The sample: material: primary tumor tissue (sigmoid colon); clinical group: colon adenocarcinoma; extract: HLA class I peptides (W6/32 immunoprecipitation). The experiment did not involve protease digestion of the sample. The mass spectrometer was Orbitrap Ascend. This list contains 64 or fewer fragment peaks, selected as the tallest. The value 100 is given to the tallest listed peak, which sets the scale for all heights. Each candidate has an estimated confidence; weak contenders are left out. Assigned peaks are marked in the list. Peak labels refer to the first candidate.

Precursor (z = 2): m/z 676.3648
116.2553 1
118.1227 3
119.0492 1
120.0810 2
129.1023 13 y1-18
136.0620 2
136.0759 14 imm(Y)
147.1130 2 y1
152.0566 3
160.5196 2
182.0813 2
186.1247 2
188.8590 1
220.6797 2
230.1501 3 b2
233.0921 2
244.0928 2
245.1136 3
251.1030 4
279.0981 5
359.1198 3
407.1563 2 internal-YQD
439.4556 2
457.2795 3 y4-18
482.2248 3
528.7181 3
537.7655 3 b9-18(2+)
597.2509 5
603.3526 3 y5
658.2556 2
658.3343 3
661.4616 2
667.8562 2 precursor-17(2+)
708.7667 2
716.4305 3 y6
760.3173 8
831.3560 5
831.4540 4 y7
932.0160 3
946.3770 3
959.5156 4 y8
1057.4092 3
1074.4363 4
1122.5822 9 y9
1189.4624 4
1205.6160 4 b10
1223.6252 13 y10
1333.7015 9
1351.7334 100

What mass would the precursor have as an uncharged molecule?
Result 1350.715 Da; calc: (m/z − 1.00728) × 2.

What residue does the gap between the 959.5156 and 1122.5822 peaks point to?
A residue mass of 163.0633, that of tyrosine (Y), matches the observed gap of 163.0666.

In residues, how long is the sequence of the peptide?
11 residues.

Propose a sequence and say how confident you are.
- KTYQDIQNTIK (confident)